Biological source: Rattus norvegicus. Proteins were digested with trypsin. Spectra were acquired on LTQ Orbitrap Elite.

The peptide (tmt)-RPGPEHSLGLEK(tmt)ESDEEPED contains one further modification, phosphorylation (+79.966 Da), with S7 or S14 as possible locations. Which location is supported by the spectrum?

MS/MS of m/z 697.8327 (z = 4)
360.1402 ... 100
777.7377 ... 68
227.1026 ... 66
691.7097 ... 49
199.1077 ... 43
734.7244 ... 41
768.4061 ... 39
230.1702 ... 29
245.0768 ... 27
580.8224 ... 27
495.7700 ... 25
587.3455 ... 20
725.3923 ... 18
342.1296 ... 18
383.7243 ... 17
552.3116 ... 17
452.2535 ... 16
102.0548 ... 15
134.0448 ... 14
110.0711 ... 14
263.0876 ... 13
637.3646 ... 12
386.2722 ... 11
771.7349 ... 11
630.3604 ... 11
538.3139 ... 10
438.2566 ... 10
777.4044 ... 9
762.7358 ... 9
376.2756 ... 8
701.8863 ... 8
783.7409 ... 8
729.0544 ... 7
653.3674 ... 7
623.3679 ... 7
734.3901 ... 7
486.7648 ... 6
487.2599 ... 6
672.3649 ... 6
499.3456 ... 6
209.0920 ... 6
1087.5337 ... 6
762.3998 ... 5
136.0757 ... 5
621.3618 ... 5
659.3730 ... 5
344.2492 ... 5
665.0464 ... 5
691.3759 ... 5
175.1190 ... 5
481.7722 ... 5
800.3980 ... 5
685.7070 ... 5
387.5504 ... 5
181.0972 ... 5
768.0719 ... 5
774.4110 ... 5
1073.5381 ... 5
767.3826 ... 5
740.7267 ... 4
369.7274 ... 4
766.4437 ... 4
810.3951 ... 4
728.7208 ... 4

S14, not S7, is consistent with b7++ at 495.7700, b9++ at 580.8224 and b12+++ at 587.3455. Answer: S14 ((tmt)-RPGPEHSLGLEK(tmt)ES(ph)DEEPED).

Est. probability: 99%
Assignments: 134.0448 = y1; 263.0876 = y2; 360.1402 = y3; 386.2722 = b1; 766.4437 = b5; 383.7243 = b5++; 452.2535 = b6++; 495.7700 = b7++; 552.3116 = b8++; 580.8224 = b9++; 387.5504 = b9+++; 637.3646 = b10++; 701.8863 = b11++; 587.3455 = b12+++; 630.3604 = b13+++; 767.3826 = b16+++; 810.3951 = b17+++; 245.0768 = y2-H2O; 342.1296 = y3-H2O; 486.7648 = b7-H2O++; 487.2599 = b7-NH3++; 102.0548 = immonium E; 110.0711 = immonium H; 230.1702 = intact tag